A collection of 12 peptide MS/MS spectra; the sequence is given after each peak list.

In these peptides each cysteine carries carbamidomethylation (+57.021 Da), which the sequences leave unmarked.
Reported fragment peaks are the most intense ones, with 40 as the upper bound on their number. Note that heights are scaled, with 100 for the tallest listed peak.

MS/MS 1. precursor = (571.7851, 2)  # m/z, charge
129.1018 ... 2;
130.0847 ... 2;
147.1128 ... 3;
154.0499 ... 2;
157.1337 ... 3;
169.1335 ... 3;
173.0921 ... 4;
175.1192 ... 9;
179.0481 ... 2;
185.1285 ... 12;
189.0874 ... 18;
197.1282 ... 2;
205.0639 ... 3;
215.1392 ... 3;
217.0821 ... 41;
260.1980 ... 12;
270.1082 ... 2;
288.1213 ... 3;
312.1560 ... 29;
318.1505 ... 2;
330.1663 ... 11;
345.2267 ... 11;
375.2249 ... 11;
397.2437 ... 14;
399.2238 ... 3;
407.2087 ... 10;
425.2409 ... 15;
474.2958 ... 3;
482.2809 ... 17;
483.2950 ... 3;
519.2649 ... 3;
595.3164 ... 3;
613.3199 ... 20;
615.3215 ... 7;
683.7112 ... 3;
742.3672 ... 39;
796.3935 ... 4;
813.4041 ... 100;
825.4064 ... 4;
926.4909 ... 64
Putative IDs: {"SEIAEMHGIR": 0.99}
Ion assignments:
- 813.4041: y7
- 926.4909: y8
- 217.0821: b2
- 742.3672: y6
- 312.1560: b3-H2O
- 613.3199: y5
- 189.0874: a2
- 482.2809: y4
- 185.1285: int IA
- 330.1663: b3
- 345.2267: y3
- 407.2087: y7++
- 175.1192: y1
- 157.1337: int IA-CO
- 519.2649: y9-H2O++

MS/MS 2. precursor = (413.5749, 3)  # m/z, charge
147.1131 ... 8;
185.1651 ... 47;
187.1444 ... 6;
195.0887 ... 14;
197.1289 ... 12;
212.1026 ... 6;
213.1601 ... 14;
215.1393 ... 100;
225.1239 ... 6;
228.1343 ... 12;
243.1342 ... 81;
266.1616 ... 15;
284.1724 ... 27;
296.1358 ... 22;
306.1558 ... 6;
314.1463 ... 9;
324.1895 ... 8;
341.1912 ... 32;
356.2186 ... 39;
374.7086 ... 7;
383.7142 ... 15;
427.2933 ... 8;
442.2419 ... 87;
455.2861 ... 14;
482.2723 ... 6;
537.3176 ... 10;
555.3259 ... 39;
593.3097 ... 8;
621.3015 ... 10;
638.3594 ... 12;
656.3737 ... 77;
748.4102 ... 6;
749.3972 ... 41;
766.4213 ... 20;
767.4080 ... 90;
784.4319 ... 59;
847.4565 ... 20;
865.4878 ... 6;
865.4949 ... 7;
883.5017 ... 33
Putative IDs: {"LELVQTLTGHK": 0.99}
Ion assignments:
- 215.1393: a2
- 767.4080: y7-NH3
- 442.2419: y4
- 243.1342: b2
- 656.3737: y6
- 784.4319: y7
- 185.1651: int LV-CO
- 356.2186: b3
- 555.3259: y5
- 883.5017: y8
- 341.1912: y3
- 284.1724: y2
- 296.1358: int TGH
- 766.4213: y7-H2O
- 383.7142: y7-H2O++
- 266.1616: y2-H2O
- 455.2861: b4
- 213.1601: int LV
- 195.0887: int GH
- 638.3594: y6-H2O
- 228.1343: int VQ
- 537.3176: y5-H2O
- 147.1131: y1
- 427.2933: a4
- 225.1239: b2-H2O
- 865.4878: y8-H2O

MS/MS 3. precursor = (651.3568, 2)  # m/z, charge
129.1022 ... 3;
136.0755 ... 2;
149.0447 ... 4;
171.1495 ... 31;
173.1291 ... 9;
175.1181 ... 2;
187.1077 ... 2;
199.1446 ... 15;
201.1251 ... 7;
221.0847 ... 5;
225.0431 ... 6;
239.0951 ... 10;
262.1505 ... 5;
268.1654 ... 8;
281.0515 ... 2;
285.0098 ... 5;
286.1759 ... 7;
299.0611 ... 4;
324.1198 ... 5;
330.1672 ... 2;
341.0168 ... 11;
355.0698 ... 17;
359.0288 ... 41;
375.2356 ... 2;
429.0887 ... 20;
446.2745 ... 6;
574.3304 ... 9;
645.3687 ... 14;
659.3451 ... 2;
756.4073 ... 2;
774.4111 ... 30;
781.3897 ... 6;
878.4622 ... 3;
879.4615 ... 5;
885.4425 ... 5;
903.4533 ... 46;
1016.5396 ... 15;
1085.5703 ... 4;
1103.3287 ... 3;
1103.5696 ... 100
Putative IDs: {"VVSLEEAQALSR": 0.99}
Ion assignments:
- 1103.5696: y10
- 903.4533: y8
- 171.1495: a2
- 774.4111: y7
- 199.1446: b2
- 1016.5396: y9
- 645.3687: y6
- 173.1291: int SL-CO
- 574.3304: y5
- 268.1654: b3-H2O
- 201.1251: int SL
- 286.1759: b3
- 446.2745: y4
- 262.1505: y2
- 885.4425: y8-H2O
- 375.2356: y3
- 175.1181: y1
- 330.1672: int SLE
- 187.1077: int VS
- 756.4073: y7-H2O

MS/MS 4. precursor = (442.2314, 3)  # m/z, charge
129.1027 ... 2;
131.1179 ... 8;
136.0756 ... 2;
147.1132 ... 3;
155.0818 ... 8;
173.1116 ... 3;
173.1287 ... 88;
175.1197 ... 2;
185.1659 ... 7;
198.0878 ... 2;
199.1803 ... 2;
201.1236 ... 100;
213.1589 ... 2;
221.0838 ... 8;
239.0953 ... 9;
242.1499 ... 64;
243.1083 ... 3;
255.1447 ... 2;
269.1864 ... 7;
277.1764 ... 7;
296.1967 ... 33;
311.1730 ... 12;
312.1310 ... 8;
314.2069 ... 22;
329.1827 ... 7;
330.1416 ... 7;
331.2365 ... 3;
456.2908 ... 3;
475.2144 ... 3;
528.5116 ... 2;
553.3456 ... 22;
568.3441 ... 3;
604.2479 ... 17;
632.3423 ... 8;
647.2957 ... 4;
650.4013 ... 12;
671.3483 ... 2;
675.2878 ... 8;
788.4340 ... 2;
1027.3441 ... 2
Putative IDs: {"RSCAEAPPAIPR": 0.90}
Ion assignments:
- 553.3456: y5
- 604.2479: b5
- 650.4013: y6
- 675.2878: b6
- 277.1764: y5++
- 647.2957: a6
- 475.2144: b4
- 456.2908: y4
- 175.1197: y1
- 255.1447: y2-NH3

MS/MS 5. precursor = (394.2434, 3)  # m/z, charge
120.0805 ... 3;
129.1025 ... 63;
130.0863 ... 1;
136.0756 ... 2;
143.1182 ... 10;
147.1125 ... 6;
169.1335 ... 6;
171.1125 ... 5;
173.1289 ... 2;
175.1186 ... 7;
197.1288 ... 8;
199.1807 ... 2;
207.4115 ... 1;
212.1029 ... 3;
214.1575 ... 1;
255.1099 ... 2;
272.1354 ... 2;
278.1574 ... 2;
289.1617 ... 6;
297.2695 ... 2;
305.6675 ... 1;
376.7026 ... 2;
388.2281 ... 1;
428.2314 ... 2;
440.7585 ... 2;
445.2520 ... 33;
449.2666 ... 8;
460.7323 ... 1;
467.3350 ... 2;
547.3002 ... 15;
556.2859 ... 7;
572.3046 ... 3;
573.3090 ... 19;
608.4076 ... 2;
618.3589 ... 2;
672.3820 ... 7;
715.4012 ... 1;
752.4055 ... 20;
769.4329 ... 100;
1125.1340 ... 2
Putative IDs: {"LGLKPVQGVNR": 0.99}
Ion assignments:
- 769.4329: y7
- 445.2520: y4
- 752.4055: y7-NH3
- 573.3090: y5
- 143.1182: a2
- 197.1288: int PV
- 449.2666: y8++
- 175.1186: y1
- 556.2859: y5-NH3
- 672.3820: y6
- 169.1335: int PV-CO
- 289.1617: y2
- 171.1125: b2
- 272.1354: y2-NH3
- 608.4076: b6
- 376.7026: y7-NH3++
- 388.2281: y3

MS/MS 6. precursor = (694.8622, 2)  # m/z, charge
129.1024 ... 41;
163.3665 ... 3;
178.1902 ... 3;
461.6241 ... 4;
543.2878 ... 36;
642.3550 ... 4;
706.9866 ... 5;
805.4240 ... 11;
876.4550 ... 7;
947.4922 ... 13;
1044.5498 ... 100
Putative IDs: {"ESKPAAYVPPSSR": 0.99}
Ion assignments:
- 1044.5498: y10
- 543.2878: y5
- 947.4922: y9
- 805.4240: y7
- 876.4550: y8
- 642.3550: y6

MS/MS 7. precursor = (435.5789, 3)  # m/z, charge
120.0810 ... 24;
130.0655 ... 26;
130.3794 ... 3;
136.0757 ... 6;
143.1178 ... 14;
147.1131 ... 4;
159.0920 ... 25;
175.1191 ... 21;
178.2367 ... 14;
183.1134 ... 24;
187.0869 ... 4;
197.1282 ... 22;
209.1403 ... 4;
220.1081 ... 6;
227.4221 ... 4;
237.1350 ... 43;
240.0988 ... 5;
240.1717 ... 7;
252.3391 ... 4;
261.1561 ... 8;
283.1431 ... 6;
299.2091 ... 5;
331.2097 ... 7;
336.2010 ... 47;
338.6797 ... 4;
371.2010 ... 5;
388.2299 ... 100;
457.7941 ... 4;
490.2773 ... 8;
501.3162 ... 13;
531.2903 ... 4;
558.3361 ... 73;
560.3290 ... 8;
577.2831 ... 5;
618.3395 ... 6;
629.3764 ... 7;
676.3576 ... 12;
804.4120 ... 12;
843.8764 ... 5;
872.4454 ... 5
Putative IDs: {"VHVPGWAGLGGVR": 0.99}
Ion assignments:
- 388.2299: y4
- 558.3361: y6
- 336.2010: b3
- 237.1350: b2
- 159.0920: W immonium
- 197.1282: int VP
- 175.1191: y1
- 501.3162: y5
- 676.3576: b6
- 804.4120: b8
- 490.2773: b5
- 629.3764: y7
- 331.2097: y3
- 371.2010: y4-NH3
- 209.1403: a2
- 338.6797: b6++

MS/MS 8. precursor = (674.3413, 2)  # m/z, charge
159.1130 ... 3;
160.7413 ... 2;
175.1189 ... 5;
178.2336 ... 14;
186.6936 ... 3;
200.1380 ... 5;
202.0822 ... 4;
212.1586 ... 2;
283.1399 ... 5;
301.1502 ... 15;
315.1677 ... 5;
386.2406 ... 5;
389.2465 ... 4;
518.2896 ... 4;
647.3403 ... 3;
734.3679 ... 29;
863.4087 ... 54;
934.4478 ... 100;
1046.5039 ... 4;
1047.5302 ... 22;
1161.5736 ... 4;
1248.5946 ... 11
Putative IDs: {"VSNLAESEELTR": 0.99}
Ion assignments:
- 934.4478: y8
- 863.4087: y7
- 734.3679: y6
- 1047.5302: y9
- 301.1502: b3
- 1248.5946: y11
- 283.1399: b3-H2O
- 315.1677: int SNL
- 175.1189: y1
- 518.2896: y4
- 1161.5736: y10
- 389.2465: y3
- 202.0822: int SN
- 647.3403: y5
- 159.1130: a2

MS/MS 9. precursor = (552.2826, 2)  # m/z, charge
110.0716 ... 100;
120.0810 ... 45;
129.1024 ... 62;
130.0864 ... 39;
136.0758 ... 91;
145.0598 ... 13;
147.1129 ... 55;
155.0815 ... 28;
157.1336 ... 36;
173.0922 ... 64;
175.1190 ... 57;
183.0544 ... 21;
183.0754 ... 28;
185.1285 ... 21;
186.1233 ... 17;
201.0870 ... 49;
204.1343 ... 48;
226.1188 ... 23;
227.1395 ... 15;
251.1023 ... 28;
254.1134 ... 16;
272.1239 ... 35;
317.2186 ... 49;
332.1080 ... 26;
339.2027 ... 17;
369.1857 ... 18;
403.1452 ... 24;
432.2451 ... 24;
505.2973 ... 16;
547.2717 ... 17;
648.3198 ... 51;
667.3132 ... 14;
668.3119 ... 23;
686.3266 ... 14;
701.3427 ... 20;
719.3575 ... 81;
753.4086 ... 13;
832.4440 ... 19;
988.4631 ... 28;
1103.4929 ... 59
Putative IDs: {"EAALATDDLGK": 0.99}
Ion assignments:
- 719.3575: y7
- 173.0922: a2
- 129.1024: y1-H2O
- 147.1129: y1
- 648.3198: y6
- 201.0870: b2
- 317.2186: y3
- 204.1343: y2
- 130.0864: y1-NH3
- 157.1336: int AL-CO
- 272.1239: b3
- 183.0754: b2-H2O
- 332.1080: int TDD
- 432.2451: y4
- 403.1452: int ATDD
- 185.1285: int AL
- 701.3427: y7-H2O
- 832.4440: y8
- 186.1233: y2-H2O
- 547.2717: y5
- 254.1134: b3-H2O

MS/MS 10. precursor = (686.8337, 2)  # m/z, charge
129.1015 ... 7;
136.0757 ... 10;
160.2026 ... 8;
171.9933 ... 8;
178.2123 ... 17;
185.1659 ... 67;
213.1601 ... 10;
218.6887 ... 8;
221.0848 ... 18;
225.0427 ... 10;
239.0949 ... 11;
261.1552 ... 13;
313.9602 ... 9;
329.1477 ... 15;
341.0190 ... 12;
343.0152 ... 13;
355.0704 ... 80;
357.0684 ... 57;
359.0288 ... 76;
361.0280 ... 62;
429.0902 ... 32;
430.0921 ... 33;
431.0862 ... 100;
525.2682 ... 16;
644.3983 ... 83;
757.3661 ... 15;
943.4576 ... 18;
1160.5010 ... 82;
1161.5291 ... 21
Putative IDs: {"LVGCSVMTTYNK": 0.90}
Ion assignments:
- 1160.5010: y10
- 185.1659: a2
- 943.4576: y8
- 525.2682: y4
- 757.3661: y6
- 261.1552: y2
- 213.1601: b2
- 136.0757: Y immonium
- 129.1015: y1-H2O

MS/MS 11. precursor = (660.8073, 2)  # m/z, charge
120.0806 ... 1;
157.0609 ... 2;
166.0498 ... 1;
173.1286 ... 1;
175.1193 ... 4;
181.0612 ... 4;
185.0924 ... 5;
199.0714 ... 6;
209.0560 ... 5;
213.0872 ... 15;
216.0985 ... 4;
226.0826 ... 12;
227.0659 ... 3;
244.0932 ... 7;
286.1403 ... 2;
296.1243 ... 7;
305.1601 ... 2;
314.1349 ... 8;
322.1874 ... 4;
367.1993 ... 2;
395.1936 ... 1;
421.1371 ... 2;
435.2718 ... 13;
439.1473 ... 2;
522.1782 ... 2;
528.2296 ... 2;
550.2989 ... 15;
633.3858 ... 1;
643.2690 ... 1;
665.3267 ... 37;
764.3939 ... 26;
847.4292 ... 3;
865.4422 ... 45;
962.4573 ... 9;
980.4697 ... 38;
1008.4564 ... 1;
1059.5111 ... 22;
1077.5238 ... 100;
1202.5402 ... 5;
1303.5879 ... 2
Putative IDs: {"ENPDTVDDLFR": 0.99}
Ion assignments:
- 1077.5238: y9
- 865.4422: y7
- 980.4697: y8
- 665.3267: y5
- 764.3939: y6
- 1059.5111: y9-H2O
- 550.2989: y4
- 213.0872: int PD
- 435.2718: y3
- 226.0826: b2-H2O
- 962.4573: y8-H2O
- 314.1349: int PDT
- 244.0932: b2
- 296.1243: int PDT-H2O
- 185.0924: int PD-CO
- 175.1193: y1
- 216.0985: a2
- 322.1874: y2
- 847.4292: y7-H2O
- 227.0659: b2-NH3
- 439.1473: b4-NH3
- 528.2296: int PDTVD
- 305.1601: y2-NH3
- 120.0806: F immonium

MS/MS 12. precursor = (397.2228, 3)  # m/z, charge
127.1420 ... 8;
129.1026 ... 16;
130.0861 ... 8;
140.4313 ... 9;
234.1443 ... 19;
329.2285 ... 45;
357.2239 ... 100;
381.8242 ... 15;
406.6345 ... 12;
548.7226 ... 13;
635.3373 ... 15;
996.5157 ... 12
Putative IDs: {"RTVPTSNSISK": 0.90}
Ion assignments:
- 357.2239: b3
- 329.2285: a3
- 234.1443: y2
- 129.1026: y1-H2O
- 635.3373: y6
- 130.0861: y1-NH3

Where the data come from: Species in the dataset: Spodoptera frugiperda and Trichoplusia ni. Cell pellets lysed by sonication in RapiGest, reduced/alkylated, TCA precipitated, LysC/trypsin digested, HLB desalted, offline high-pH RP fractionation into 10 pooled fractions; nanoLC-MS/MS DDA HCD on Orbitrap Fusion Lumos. Proteins were digested with trypsin. The peak lists were processed by MaxQuant, which moves fragments of known charge to their 1+ m/z.